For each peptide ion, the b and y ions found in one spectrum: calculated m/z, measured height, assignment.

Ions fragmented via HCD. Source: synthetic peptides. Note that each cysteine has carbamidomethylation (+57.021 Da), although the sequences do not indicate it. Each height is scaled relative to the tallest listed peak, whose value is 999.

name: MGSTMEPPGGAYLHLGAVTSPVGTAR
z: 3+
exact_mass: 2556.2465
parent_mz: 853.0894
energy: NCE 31
mz_array: [175.119, 189.069, 276.101, 377.149, 404.225, 508.189, 600.346, 633.352, 637.232, 687.378, 771.425, 788.426, 863.965, 887.495, 912.492, 958.532, 961.018, 1015.553, 1025.539, 1091.060, 1128.637, 1265.696, 1378.780, 1541.844, 1726.923, 1823.976]
intensity_array: [20, 40, 30, 30, 20, 20, 60, 30, 20, 50, 20, 90, 50, 60, 210, 40, 999, 280, 30, 10, 140, 130, 30, 20, 10, 20]
assignment: ["y1+", "b2+", "b3+", "b4+", "y4+", "b5+", "y6+", "y13++", "b6+", "y7+", "y15++", "y8+", "y18++", "y9+", "y19++", "y10+", "y20++", "y11+", "y21++", "y22++", "y12+", "y13+", "y14+", "y15+", "y18+", "y19+"]

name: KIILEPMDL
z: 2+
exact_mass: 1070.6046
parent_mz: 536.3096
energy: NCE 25
mz_array: [132.102, 242.186, 247.129, 347.729, 355.270, 378.169, 468.354, 470.762, 475.222, 597.397, 604.265, 694.450, 717.349, 825.490, 830.433, 940.517]
intensity_array: [400, 60, 729, 90, 220, 50, 290, 60, 999, 969, 140, 70, 60, 619, 30, 639]
assignment: ["y1+", "b2+", "y2+", "b6++", "b3+", "y3+", "b4+", "b8++", "y4+", "b5+", "y5+", "b6+", "y6+", "b7+", "y7+", "b8+"]

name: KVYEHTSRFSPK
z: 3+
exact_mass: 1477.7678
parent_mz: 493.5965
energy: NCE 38
mz_array: [147.113, 228.171, 244.166, 329.171, 331.198, 411.727, 478.266, 480.257, 501.262, 520.277, 544.778, 618.312, 626.309, 634.367, 657.336, 666.838, 675.844, 721.399, 822.447, 959.506, 1088.548, 1251.612]
intensity_array: [197, 61, 666, 30, 91, 15, 45, 651, 76, 30, 257, 106, 409, 61, 15, 76, 227, 409, 999, 469, 197, 45]
assignment: ["y1+", "b2+", "y2+", "b5++", "y3+", "y7++", "y4+", "y8++", "b8++", "b4+", "y9++", "b10++", "y10++", "y5+", "b5+", "b11++", "y11++", "y6+", "y7+", "y8+", "y9+", "y10+"]

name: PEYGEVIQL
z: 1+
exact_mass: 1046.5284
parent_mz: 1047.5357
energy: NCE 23
mz_array: [227.103, 260.160, 373.245, 390.166, 447.187, 472.313, 576.230, 601.356, 658.377, 675.298, 788.383, 821.440, 916.441]
intensity_array: [30, 40, 30, 80, 30, 20, 360, 10, 30, 979, 999, 130, 659]
assignment: ["b2+", "y2+", "y3+", "b3+", "b4+", "y4+", "b5+", "y5+", "y6+", "b6+", "b7+", "y7+", "b8+"]

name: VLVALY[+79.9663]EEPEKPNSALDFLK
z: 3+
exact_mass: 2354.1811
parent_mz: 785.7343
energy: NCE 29
mz_array: [147.113, 213.160, 260.197, 312.228, 383.265, 407.265, 502.774, 522.292, 566.822, 679.869, 744.391, 808.912, 930.427, 986.969, 997.464, 1004.541, 1022.487, 1072.022, 1128.564, 1358.731]
intensity_array: [50, 569, 50, 160, 60, 80, 20, 30, 60, 180, 30, 90, 350, 480, 20, 180, 999, 739, 50, 150]
assignment: ["y1+", "b2+", "y2+", "b3+", "b4+", "y3+", "y9++", "y4+", "y10++", "y12++", "y13++", "y14++", "y15++", "y16++", "b8+", "y9+", "y17++", "y18++", "y19++", "y12+"]

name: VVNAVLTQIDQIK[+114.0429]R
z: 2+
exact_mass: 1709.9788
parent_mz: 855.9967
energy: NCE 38
mz_array: [175.119, 199.144, 313.187, 384.224, 417.257, 483.293, 530.341, 558.312, 658.399, 773.426, 886.510, 1014.569, 1115.617, 1228.701, 1327.769, 1398.806, 1512.849]
intensity_array: [260, 280, 569, 679, 70, 100, 80, 30, 569, 310, 330, 330, 839, 999, 270, 100, 90]
assignment: ["y1+", "b2+", "b3+", "b4+", "y2+", "b5+", "y3+", "y8++", "y4+", "y5+", "y6+", "y7+", "y8+", "y9+", "y10+", "y11+", "y12+"]

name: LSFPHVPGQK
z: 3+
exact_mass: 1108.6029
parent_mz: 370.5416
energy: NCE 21
mz_array: [147.113, 201.123, 215.126, 264.661, 291.655, 332.193, 333.190, 341.190, 381.716, 429.246, 455.251, 498.767, 528.314, 582.303, 665.373, 762.426]
intensity_array: [30, 90, 40, 10, 80, 20, 220, 40, 999, 370, 240, 709, 80, 80, 60, 160]
assignment: ["y1+", "b2+", "y4++", "y5++", "b5++", "y3+", "y6++", "b6++", "y7++", "y4+", "y8++", "y9++", "y5+", "b5+", "y6+", "y7+"]

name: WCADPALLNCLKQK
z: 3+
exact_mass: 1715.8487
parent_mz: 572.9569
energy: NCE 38
mz_array: [147.113, 275.171, 403.266, 516.350, 533.181, 592.845, 650.358, 676.381, 701.271, 790.424, 814.355, 903.508, 1016.592, 1087.629, 1184.682]
intensity_array: [575, 275, 400, 250, 250, 549, 75, 375, 450, 999, 100, 824, 475, 125, 125]
assignment: ["y1+", "y2+", "y3+", "y4+", "b4+", "y10++", "y11++", "y5+", "b6+", "y6+", "b7+", "y7+", "y8+", "y9+", "y10+"]

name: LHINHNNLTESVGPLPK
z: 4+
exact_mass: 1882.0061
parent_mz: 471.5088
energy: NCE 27
mz_array: [147.113, 227.655, 244.166, 251.150, 256.166, 353.189, 357.250, 364.234, 422.215, 454.302, 478.757, 507.267, 511.324, 529.281, 593.802, 610.392, 637.318, 697.424, 715.363, 826.467, 843.422, 956.506]
intensity_array: [80, 210, 699, 170, 280, 40, 160, 40, 390, 270, 290, 40, 999, 260, 300, 150, 460, 140, 40, 40, 40, 100]
assignment: ["y1+", "y4++", "y2+", "b2+", "y5++", "b9+++", "y3+", "b3+", "b7++", "y4+", "b8++", "y14+++", "y5+", "b9++", "b10++", "y6+", "b11++", "y7+", "b13++", "y8+", "b7+", "b8+"]